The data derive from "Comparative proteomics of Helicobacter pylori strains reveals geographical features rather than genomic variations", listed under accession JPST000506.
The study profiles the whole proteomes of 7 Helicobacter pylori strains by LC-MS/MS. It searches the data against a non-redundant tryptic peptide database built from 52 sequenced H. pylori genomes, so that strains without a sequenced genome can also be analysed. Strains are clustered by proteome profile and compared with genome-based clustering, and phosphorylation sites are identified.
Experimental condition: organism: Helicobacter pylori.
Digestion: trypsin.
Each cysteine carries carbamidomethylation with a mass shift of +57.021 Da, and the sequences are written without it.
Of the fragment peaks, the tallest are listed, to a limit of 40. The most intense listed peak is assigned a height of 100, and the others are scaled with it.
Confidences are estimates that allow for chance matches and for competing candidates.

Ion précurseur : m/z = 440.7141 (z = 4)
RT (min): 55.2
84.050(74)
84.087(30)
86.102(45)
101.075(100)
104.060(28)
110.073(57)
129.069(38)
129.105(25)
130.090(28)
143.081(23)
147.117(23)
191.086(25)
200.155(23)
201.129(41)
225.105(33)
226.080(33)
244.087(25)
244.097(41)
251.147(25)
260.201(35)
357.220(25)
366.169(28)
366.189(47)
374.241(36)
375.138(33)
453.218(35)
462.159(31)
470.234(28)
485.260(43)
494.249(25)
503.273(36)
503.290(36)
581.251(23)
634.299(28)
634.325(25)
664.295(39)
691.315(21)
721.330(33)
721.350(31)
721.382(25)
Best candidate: GADIHSQTTQSMENIK (fairly confident)
Formula: C71H118N22O28S
Calculated mass: 1758.8207 Da
Precursor error: +3.8 ppm
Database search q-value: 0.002
Protein's organism: Helicobacter pylori
Measured neutral mass: 1758.827 Da
Peak labels:
- 110.07: Imm-H
- 129.07: b2+
- 147.12: y1+
- 226.08: b3-H2O+
- 244.10: b3+
- 260.20: y2+
- 357.22: y3-NH3+
- 374.24: y3+
- 375.14: internal MEN
- 494.25: b5+
- 503.29: y4+
- 634.33: y5+
- 691.32: b7-H2O+
- 721.35: y6+